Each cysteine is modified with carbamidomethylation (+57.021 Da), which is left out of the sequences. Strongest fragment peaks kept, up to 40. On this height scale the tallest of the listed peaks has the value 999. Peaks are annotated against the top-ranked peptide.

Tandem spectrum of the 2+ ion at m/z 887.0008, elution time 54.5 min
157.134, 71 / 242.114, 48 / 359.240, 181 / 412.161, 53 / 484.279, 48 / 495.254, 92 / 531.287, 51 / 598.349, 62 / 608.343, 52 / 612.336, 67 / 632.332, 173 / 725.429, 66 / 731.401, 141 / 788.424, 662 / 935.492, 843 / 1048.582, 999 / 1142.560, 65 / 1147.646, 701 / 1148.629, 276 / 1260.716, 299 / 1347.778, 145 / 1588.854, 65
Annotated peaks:
359.240: y3 +LAR
531.287: y5 +GD
632.332: y6 +T
731.401: y7 +V
788.424: y8 +G
935.492: y9 +F
1048.582: y10 +I
1147.646: y11 +V
1260.716: y12 +L
1347.778: y13 +S
1588.854: y16 +GPS
725.429: b8
495.254: b6-H2O
608.343: b7-H2O
157.134: a2
242.114: int. GPS
484.279: int. PSSLV
Top candidate: IAGPSSLVIFGVTGDLAR
Certainty: near certain, 99%
Mods: none | Chemical formula: C80H133N21O24 | Precursor error: +2.1 ppm | Matched intensity: 90% | Taxon: Amycolatopsis mediterranei | Measured neutral mass: 1771.987 Da

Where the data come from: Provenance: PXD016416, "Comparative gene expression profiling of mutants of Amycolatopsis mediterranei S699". The biological material was derived from Amycolatopsis mediterranei S699. Sample conditions: material: cells. The proteins underwent trypsin digestion. Acquisition instrument: Q Exactive.